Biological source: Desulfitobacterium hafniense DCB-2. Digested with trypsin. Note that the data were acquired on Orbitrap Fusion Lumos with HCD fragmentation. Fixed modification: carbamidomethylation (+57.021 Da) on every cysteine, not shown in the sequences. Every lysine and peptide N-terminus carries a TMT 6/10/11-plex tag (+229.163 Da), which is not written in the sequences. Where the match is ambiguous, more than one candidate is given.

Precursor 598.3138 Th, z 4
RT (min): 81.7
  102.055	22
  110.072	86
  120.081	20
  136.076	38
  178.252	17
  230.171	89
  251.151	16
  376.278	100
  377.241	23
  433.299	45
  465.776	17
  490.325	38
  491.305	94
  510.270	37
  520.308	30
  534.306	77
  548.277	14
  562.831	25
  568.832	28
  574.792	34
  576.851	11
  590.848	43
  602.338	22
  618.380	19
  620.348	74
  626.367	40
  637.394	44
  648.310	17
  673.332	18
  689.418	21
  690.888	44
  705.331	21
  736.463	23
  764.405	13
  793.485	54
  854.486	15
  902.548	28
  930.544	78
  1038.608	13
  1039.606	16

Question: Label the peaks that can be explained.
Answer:
376.278 → y1 +K
491.305 → y2 +D
620.348 → y3 +E
377.241 → b1 +F
490.325 → b2 +I
637.394 → b3 +F
736.463 → b4 +V
793.485 → b5 +G
930.544 → b6 +H
465.776 → b6++
534.306 → b7++ +H
590.848 → b8++ +L
626.367 → b9++ +A
690.888 → b10++ +E
764.405 → b11++ +M[Oxidation]
602.338 → y3-H2O
902.548 → a6
251.151 → internal HL
102.055 → imm E
110.072 → imm H
120.081 → imm F
230.171 → tag ion

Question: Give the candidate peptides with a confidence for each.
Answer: FIFVGHHLAEM[Oxidation]NEEDK - 0.99

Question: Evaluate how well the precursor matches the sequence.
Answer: Computed m/z 598.3108, giving +5.0 ppm error.

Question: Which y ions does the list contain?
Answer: y1, y2 and y3.

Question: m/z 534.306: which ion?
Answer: m/z 534.306 = b7++; the first 7 residues (FIFVGHH), charge 2+.